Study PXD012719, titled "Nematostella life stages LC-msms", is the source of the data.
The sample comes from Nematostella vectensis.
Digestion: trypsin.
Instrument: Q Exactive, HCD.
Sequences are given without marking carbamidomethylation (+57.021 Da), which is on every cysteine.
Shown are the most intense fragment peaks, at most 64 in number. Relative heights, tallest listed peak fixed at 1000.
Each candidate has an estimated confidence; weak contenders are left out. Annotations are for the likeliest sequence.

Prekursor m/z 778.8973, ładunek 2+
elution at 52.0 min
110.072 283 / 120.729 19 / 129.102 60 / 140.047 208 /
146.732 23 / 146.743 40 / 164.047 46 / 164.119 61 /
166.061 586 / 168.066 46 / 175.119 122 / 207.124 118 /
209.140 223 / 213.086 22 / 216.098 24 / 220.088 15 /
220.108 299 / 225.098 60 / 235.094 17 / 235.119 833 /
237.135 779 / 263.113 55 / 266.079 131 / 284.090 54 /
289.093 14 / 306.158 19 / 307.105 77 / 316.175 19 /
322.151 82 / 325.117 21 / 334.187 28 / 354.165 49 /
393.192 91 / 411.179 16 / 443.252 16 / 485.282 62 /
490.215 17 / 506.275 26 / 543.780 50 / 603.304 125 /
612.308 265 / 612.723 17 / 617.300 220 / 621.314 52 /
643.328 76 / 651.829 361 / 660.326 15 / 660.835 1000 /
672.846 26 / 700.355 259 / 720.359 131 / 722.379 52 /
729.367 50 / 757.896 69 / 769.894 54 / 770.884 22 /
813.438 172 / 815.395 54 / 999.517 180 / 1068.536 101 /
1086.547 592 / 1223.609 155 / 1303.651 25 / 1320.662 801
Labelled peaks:
- y1 +R, 175.119
- y2 +M, 306.158
- y3 +S, 393.192
- y4 +I, 506.275
- y5 +H, 643.328
- y6 +G, 700.355
- y7 +L, 813.438
- y8 +W, 999.517
- y9 +S, 1086.547
- y9^2+, 543.780
- y10 +H, 1223.609
- y10^2+, 612.308
- y11 +P, 1320.662
- y11^2+, 660.835
- y12^2+ +H, 729.367
- b2 +VH, 237.135
- b3 +P, 334.187
- y9-H2O, 1068.536
- y10-H2O^2+, 603.304
- y11-H2O^2+, 651.829
- y12-H2O^2+, 720.359
- b3-H2O, 316.175
- a2, 209.140
- parent-H2O^2+, 769.894
- int HP-CO, 207.124
- int HS, 225.098
- int HP, 235.119
- int PHS, 322.151
- int HSW, 411.179
- int PHSWL, 621.314
- Imm-H, 110.072
Rank 1: VHPHSWLGHISMR - 0.99
Mods: none; Molecular formula: C70H105N23O16S; Precursor mass error: -1.9 ppm; Matched intensity: 74%; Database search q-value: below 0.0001